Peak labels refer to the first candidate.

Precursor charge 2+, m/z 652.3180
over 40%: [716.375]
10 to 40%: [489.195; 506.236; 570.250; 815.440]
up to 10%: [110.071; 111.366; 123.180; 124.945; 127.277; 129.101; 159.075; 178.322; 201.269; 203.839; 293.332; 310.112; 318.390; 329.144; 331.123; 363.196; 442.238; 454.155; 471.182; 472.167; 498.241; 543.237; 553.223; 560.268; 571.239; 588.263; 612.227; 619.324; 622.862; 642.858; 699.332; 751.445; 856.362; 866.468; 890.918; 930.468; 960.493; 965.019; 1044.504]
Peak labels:
- 506.236: y4
- 619.324: y5
- 716.375: y6
- 815.440: y7
- 930.468: y8
- 1044.504: y9
- 159.075: b2
- 489.195: b5
- 588.263: b6
- 442.238: y4-CH4SO
- 751.445: y7-CH4SO
- 866.468: y8-CH4SO
- 471.182: b5-H2O
- 472.167: b5-NH3
- 570.250: b6-H2O
- 571.239: b6-NH3
- 560.268: a6
- 329.144: internal NDV
- 331.123: internal TND
First choice: TGTNDVPLPSM(ox)R
Probability: 99%
Lower-ranked matches: none
Molecular formula: C53H90N16O20S
Calculated monoisotopic mass: 1302.6238 Da
Share of listed intensity explained: 72%
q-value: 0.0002

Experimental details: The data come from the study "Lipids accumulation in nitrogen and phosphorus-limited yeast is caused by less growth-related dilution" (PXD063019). The study covers Yarrowia lipolytica and Rhodotorula toruloides. The peptides come from proteins digested with trypsin. Precursors were fragmented using HCD.